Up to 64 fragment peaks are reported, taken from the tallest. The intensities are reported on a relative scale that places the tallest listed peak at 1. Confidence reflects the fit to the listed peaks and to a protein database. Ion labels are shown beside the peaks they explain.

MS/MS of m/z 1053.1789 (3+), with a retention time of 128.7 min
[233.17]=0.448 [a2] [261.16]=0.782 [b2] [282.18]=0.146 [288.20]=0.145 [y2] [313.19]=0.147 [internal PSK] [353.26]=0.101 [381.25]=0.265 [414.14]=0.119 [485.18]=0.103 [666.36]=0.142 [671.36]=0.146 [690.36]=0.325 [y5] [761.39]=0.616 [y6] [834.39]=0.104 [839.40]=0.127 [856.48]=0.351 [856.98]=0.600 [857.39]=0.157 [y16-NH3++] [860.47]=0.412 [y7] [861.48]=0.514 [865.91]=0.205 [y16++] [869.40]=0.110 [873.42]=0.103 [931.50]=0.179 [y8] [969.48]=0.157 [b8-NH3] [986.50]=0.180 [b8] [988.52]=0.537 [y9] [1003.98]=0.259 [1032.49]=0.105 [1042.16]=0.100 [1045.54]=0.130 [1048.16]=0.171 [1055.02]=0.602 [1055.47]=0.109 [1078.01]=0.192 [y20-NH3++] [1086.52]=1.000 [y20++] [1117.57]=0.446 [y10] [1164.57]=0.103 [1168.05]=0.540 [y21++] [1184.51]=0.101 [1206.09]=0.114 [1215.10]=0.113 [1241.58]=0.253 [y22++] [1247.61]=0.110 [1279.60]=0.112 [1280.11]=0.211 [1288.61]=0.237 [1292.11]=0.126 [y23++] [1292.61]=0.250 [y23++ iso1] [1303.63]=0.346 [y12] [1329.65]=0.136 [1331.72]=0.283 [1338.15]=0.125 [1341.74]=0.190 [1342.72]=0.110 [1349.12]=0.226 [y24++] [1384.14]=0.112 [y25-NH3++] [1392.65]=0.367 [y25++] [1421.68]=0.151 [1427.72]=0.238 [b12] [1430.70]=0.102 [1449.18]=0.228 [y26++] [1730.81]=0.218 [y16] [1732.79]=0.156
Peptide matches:
#1 IFISNTFYPSKEPTNDGEEGAVASWELR, 0.99
Modified residues: none | Formula: C142H209N35O47 | Calculated monoisotopic mass: 3156.5040 Da | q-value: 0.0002 | Source protein: Brahma-associated protein of 60 kDa (Bap60, Q9VYG2) | Position in protein: 186-213 | Precursor neutral mass: 3156.515 Da | Residues whose order the peaks leave open: I1-F2, P9-E12, P13-D16, G17-E18, S24-E26, L27-R28

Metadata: Sample organism: Drosophila melanogaster. Sample details: strain: S2R+; material: cells; silac mix: Hakai knockdown (heavy) vs lacZ control knockdown (light), forward. Protease used: trypsin. Fragmentation: HCD; instrument: Q Exactive Plus.